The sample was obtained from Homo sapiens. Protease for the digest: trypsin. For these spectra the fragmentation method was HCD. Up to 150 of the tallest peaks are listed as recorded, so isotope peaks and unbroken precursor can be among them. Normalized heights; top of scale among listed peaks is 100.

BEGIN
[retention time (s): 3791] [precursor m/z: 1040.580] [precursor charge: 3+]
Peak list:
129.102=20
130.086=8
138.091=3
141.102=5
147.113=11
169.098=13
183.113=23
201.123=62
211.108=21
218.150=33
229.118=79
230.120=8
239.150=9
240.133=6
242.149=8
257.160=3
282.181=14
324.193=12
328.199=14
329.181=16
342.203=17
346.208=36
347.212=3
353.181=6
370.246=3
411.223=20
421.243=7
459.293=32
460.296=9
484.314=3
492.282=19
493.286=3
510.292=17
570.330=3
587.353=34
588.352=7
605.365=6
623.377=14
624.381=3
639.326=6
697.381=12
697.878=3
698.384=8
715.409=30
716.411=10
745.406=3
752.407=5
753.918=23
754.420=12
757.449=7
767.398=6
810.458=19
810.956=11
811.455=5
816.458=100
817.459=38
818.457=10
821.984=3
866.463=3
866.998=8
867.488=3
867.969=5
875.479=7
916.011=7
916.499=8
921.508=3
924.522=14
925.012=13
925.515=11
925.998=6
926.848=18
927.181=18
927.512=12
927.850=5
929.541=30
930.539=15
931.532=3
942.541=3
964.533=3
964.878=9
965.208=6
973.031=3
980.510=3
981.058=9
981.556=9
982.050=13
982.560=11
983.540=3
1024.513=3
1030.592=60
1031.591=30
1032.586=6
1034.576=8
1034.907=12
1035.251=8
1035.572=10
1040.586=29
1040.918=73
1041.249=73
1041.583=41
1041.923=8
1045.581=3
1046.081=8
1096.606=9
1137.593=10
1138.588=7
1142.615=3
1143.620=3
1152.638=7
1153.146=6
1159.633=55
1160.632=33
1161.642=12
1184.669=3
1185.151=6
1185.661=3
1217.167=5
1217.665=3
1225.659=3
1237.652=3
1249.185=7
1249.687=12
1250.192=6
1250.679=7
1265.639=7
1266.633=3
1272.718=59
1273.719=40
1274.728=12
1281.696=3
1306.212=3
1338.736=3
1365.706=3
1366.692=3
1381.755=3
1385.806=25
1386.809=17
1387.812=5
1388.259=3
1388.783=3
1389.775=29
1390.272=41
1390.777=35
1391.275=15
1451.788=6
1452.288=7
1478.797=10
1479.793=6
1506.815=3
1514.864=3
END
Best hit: EVLPALENNKEQIQKIIETLTQQLQAK (very high, 99%)
Chemical formula: C137H235N37O45
Theoretical neutral mass: 3118.7238 Da
Protein match: Prefoldin subunit 2 (PFDN2, Q9UHV9)
Position in protein: 85-111
Organism: Homo sapiens
Order taken from the database: E1-V2, P4-A5, K10-E11
Marked peaks: 129.102 = y1-18, 130.086 = y1-17, 141.102 = PA-28 internal, 147.113 = y1, 169.098 = PA internal, 201.123 = a2, 211.108 = b2-18, 218.150 = y2, 229.118 = b2, 230.120 = b2 13C, 242.149 = QI internal, 257.160 = QK internal, 282.181 = LPA internal, 324.193 = b3-18, 328.199 = y3-18, 329.181 = y3-17, 342.203 = b3, 346.208 = y3, 347.212 = y3 13C, 370.246 = IQK internal, 411.223 = PALE internal, 421.243 = b4-18, 459.293 = y4, 460.296 = y4 13C, 484.314 = KIIE internal, 492.282 = b5-18, 493.286 = b5-18 13C, 510.292 = b5, 570.330 = y5-17, 587.353 = y5, 588.352 = y5 13C, 605.365 = b6-18, 623.377 = b6, 624.381 = b6 13C, 715.409 = y6, 716.411 = y6 13C, 757.449 = y13^2, 816.458 = y7, 817.459 = y7 13C, 818.457 = y7 13C2, 866.463 = b8, 867.969 = b15^2, 916.011 = b16-17^2, 924.522 = b16^2, 926.848 = y24^3, 927.181 = y24^3 13C, 927.512 = y24^3 13C2, 927.850 = y24^3 13C3, 929.541 = y8, 930.539 = y8 13C, 980.510 = b9, 981.058 = b17^2, 981.556 = b17^2 13C, 982.050 = b17^2 13C2, 982.560 = b17^2 13C3, 1030.592 = y9, 1031.591 = y9 13C, 1032.586 = y9 13C2, 1034.576 = precursor-18^3, 1034.907 = precursor-18^3 13C, 1035.251 = precursor-18^3 13C2, 1040.586 = precursor^3, 1040.918 = precursor^3 13C, 1041.249 = precursor^3 13C2, 1041.583 = precursor^3 13C3, 1045.581 = b18^2, 1046.081 = b18^2 13C, 1142.615 = y10-17, 1143.620 = y10-17 13C, 1152.638 = b20^2, 1153.146 = b20^2 13C, 1159.633 = y10, 1160.632 = y10 13C, 1161.642 = y10 13C2, 1184.669 = y20^2, 1237.652 = b11, 1249.185 = y21^2, 1249.687 = y21^2 13C, 1250.192 = y21^2 13C2, 1272.718 = y11, 1273.719 = y11 13C, 1274.728 = y11 13C2, 1365.706 = b12, 1385.806 = y12, 1386.809 = y12 13C, 1387.812 = y12 13C2, 1389.775 = y24^2, 1390.272 = y24^2 13C, 1390.777 = y24^2 13C2, 1391.275 = y24^2 13C3, 1451.788 = b25^2, 1452.288 = b25^2 13C, 1478.797 = b13, 1479.793 = b13 13C